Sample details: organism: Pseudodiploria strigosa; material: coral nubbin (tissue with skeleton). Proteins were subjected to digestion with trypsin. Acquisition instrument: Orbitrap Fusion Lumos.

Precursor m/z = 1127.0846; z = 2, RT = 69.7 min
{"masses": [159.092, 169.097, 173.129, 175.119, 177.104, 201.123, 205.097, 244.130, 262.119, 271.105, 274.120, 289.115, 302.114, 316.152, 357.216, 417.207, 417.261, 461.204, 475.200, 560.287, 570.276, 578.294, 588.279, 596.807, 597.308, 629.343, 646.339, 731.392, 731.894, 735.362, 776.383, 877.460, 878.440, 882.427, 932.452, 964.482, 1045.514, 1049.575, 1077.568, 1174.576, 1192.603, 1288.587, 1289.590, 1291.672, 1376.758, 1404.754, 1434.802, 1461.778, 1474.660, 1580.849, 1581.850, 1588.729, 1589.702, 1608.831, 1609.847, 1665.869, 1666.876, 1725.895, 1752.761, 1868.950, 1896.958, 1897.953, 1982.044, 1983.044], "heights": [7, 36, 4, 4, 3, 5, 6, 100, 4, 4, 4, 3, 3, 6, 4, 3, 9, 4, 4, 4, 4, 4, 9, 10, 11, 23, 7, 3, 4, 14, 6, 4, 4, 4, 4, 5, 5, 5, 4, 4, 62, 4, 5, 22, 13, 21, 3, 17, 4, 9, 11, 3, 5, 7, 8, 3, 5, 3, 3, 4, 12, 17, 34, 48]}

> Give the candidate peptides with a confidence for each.
FLRPDFTSLDVLGFGSSGIPAG 99%

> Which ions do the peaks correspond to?
internal PA at 169.097, internal SL-CO at 173.129, internal GF-CO at 177.104, internal SL at 201.123, internal GF at 205.097, y3 at 244.130, internal GFG at 262.119, internal GSSG at 289.115, internal SLD at 316.152, y4 at 357.216, b3 at 417.261, internal PDFT at 461.204, b5 at 629.343, b11++ at 646.339, b13++ at 731.392, b13++ isotope at 731.894, b7 at 877.460, a9 at 1049.575, b9 at 1077.568, b10 at 1192.603, b11 at 1291.672, a12 at 1376.758, b12 at 1404.754, b13 at 1461.778, b15 at 1665.869, b15 isotope at 1666.876, a18 at 1868.950, b18 at 1896.958, b18 isotope at 1897.953

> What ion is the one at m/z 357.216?
m/z 357.216, ion y4, the last 4 residues (IPAG), charge 1+.

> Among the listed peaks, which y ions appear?
y3 and y4.